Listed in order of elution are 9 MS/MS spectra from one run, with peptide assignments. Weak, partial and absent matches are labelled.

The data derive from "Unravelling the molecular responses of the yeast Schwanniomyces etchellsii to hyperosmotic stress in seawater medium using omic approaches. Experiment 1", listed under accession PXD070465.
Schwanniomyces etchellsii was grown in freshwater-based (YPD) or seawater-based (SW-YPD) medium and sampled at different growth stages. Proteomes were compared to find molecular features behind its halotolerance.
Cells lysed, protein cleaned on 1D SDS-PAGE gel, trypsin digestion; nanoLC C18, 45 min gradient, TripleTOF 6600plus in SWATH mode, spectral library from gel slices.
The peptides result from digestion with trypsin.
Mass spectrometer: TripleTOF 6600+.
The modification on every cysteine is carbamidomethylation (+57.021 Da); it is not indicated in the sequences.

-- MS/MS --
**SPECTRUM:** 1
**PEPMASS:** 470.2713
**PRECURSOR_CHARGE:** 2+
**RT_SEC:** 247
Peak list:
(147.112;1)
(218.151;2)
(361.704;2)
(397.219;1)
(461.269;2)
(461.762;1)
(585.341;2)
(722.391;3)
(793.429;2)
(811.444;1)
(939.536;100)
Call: LRDSLHAK (fair)
Ion assignments: [(147.11, "y1"), (218.15, "y2"), (585.34, "b5"), (722.39, "b6"), (361.70, "b6^2"), (793.43, "b7"), (397.22, "b7^2"), (461.27, "p-H2O^2"), (461.76, "p-NH3^2"), (939.54, "p")]

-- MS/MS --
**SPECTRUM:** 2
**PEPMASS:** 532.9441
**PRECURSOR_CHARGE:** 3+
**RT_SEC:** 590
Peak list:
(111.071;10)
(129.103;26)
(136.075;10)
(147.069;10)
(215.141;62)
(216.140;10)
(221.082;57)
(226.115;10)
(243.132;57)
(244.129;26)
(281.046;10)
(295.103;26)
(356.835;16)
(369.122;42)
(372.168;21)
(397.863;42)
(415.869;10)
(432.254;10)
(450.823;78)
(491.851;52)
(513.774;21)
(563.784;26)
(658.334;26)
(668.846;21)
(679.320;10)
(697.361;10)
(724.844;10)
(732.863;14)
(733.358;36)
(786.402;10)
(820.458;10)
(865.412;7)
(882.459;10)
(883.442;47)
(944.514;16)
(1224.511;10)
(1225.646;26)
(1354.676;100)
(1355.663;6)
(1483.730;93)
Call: no confident match

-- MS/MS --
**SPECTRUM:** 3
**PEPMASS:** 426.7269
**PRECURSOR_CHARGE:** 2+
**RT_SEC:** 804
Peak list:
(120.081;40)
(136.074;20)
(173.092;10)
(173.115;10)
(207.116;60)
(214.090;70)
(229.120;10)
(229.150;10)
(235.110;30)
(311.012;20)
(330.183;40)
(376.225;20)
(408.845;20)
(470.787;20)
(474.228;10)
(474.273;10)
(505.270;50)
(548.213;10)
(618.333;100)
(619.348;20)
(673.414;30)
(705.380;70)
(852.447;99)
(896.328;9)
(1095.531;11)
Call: FSIEGATK (good)
PTMs: none | Error: +0.4 ppm
Ion assignments: [(376.23, "y4"), (505.27, "y5"), (705.38, "y7"), (235.11, "b2"), (330.18, "b3-H2O"), (207.12, "a2"), (852.45, "p"), (120.08, "F immonium")]

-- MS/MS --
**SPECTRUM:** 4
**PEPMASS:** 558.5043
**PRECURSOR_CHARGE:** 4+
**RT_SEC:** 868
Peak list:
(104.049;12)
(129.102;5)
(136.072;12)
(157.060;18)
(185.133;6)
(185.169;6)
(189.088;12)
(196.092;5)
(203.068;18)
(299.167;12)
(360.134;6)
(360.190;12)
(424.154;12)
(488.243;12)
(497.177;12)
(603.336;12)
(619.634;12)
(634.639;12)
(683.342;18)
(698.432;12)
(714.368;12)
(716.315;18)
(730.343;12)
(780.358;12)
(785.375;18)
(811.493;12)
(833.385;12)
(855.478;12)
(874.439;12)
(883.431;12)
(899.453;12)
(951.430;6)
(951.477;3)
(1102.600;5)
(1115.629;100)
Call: DSDGWTPMHHALAEGHGDVAK (good)
PTMs: none | Error: +0.9 ppm
Ion assignments: [(683.34, "y7"), (883.43, "y9"), (785.38, "y15^2"), (619.63, "y17^3"), (203.07, "b2"), (129.10, "y1-H2O")]

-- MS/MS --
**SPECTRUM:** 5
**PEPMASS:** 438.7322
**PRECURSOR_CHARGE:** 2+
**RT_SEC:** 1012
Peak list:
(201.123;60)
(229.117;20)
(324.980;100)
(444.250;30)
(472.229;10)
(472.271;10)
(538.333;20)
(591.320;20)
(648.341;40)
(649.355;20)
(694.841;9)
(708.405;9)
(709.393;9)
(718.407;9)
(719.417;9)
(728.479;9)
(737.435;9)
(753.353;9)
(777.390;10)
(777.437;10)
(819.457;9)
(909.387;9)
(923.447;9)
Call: DLGFATPR (fair)
Ion assignments: [(444.25, "y4"), (591.32, "y5"), (648.34, "y6"), (229.12, "b2"), (201.12, "a2")]

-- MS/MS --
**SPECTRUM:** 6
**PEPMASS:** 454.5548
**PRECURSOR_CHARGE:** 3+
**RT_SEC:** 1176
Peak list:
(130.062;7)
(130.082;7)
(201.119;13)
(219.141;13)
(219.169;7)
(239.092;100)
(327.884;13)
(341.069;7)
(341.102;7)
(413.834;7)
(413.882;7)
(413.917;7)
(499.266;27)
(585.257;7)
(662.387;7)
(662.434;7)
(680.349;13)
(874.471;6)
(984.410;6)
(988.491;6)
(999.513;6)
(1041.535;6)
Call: none found

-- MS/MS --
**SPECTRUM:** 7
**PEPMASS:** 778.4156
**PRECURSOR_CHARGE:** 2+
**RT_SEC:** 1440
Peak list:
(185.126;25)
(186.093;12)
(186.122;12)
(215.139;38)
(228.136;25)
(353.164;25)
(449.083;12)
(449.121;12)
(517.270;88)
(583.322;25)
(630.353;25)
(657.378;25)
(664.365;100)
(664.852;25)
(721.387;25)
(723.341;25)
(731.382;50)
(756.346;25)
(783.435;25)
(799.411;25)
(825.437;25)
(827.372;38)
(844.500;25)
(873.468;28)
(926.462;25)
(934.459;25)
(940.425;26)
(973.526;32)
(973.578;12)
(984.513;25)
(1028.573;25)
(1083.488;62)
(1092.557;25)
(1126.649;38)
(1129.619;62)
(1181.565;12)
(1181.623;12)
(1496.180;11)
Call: IDPTGVELTLPTGSR (good)
PTMs: none | Error: -5.6 ppm
Ion assignments: [(517.27, "y5"), (630.35, "y6"), (844.50, "y8"), (973.53, "y9"), (1129.62, "y11"), (664.37, "y13^2"), (825.44, "b8")]

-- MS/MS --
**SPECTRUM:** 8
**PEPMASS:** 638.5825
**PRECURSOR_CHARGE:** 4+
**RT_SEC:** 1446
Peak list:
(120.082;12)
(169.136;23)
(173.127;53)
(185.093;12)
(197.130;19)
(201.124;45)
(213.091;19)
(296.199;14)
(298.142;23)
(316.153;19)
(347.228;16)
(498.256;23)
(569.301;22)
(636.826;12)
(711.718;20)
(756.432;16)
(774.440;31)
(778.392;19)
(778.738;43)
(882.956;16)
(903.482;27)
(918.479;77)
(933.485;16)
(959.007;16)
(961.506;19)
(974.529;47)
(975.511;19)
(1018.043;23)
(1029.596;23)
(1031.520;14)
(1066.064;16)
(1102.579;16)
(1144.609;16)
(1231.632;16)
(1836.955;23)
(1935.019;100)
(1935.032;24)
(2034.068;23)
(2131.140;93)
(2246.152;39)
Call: unassigned

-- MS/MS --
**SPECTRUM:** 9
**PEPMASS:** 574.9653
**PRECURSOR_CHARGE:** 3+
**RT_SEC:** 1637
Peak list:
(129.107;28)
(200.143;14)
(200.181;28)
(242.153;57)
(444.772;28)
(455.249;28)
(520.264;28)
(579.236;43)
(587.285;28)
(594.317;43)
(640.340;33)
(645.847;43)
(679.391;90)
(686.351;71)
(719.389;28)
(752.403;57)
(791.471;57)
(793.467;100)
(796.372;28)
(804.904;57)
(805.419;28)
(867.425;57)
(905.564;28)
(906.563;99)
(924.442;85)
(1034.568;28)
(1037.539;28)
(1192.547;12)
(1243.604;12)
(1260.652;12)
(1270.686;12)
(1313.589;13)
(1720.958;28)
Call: FQVDPVLGDASNSFVK (good)
PTMs: none | Error: +6.7 ppm
Ion assignments: [(594.32, "y5"), (752.40, "y7"), (867.43, "y8"), (924.44, "y9"), (1037.54, "y10"), (587.29, "b5"), (686.35, "b6"), (1243.60, "b12"), (1313.59, "b13-NH3")]